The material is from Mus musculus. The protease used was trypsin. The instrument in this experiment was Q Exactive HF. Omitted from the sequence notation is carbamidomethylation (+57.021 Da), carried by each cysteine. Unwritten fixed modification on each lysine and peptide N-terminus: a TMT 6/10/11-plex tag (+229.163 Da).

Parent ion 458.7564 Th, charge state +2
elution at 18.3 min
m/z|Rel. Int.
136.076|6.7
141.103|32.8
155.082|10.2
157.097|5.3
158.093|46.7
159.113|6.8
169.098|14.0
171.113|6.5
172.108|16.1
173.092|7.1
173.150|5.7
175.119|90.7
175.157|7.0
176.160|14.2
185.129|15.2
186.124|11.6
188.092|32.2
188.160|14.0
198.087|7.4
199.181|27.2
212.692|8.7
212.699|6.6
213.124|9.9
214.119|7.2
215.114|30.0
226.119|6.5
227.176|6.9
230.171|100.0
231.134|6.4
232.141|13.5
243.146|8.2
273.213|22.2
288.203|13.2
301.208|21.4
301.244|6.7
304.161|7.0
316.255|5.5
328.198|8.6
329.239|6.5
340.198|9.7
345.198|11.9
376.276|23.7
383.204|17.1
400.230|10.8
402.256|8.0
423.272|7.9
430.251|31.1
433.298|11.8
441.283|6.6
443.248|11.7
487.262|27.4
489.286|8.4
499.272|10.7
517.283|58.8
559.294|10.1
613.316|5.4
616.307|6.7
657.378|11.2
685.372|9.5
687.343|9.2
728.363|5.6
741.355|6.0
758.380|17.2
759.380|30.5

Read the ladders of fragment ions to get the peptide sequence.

The precursor ion (m/z 458.7564, charge 2+) has a neutral mass of 915.498 Da.

y ions in order from the C-terminus, measured from water plus a proton (19.018):
y1 175.119: +156.101 = R
y2 232.141: +57.022 = G
y4 400.230: +168.089 = a gap, perhaps A + P
y5 487.262: +87.032 = S
y6 616.307: +129.045 = E
Intact peptide (MH+) less the final y ion: 300.20 = A with the terminal +229.16

b ladder as read from the N-terminus, with a proton (1.007) as the base:
b1 301.208: +300.201 = A with the terminal +229.16
b2 430.251: +129.043 = E
b3 517.283: +87.032 = S
b5 685.372: +168.089 = a gap, perhaps A + P
The gap from the last b ion to the whole peptide (MH+, less water) is 213.12, which corresponds to a gap, perhaps G + R, or N + V

These steps get as far as AES[168.089 Da]GR, leaving the gaps open.

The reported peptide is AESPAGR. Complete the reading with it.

Gap 168.089 -> PA (168.090)
The peptide's calculated mass is 915.498 Da.

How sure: 95%
Annotated peaks:
- tag ion, 230.17
- y(1), 175.12
- b(3), 517.28
- y(1)-NH3, 158.09
- b(2), 430.25
- y(2)-NH3, 215.11
- y(5), 487.26
- a(1), 273.21
- b(1), 301.21
- y(4)-NH3, 383.20
- y(2), 232.14
- a(5), 657.38
- y(4), 400.23
- b(3)-H2O, 499.27
- b(5), 685.37
- a(3), 489.29
- a(2), 402.26
- y(6), 616.31
- internal-PAG, 226.12